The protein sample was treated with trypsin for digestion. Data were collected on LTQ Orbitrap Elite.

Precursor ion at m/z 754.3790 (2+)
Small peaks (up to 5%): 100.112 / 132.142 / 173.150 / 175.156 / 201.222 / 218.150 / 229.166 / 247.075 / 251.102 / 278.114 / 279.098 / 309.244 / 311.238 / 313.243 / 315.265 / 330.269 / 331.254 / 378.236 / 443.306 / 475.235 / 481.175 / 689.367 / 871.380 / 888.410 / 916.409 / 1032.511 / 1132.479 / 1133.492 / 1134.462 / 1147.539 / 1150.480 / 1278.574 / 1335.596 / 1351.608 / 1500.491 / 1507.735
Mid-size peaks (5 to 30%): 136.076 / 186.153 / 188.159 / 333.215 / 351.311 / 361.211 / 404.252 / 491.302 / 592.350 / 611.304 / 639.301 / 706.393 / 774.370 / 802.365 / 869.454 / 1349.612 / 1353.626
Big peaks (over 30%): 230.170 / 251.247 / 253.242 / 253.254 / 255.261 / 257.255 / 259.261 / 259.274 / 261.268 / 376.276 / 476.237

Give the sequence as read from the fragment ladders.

Precursor m/z 754.3790 at 2+ works out to 1506.743 Da neutral mass.

y ladder (C-terminus first), start = water + proton (19.018):
y1 376.276: +357.258 = K(+229.16)
y2 491.302: +115.026 = D
y3 592.350: +101.048 = T
y4 706.393: +114.043 = N
y5 869.454: +163.061 = Y
y6 1032.511: +163.057 = Y
y7 1147.539: +115.028 = D
Remainder from the last y ion to MH+: 360.21 = M with the terminal +229.16

b ladder, read from the N-terminal end, beginning with a proton (1.007):
b1 361.211: +360.204 = M with the terminal +229.16
b2 476.237: +115.026 = D
b3 639.301: +163.064 = Y
b4 802.365: +163.064 = Y
b5 916.409: +114.044 = N
b7 1132.479: +216.070 = a gap consistent with D + T, or E + S
Interval from the last b ion to the full peptide (MH+ less H2O): 357.26 = K(+229.16)

Answer: the peptide is (tmt)-MDYYNTDK(tmt), with calculated mass 1506.743 Da.

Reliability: 99%
Fragment assignments: 376.28 -> y1; 491.30 -> y2; 592.35 -> y3; 706.39 -> y4; 869.45 -> y5; 1032.51 -> y6; 1147.54 -> y7; 361.21 -> b1; 476.24 -> b2; 639.30 -> b3; 802.37 -> b4; 916.41 -> b5; 1132.48 -> b7; 689.37 -> y4-NH3; 333.22 -> a1; 611.30 -> a3; 774.37 -> a4; 888.41 -> a5; 136.08 -> imm. Y; 230.17 -> tag ion; 1133.49 -> b7 13C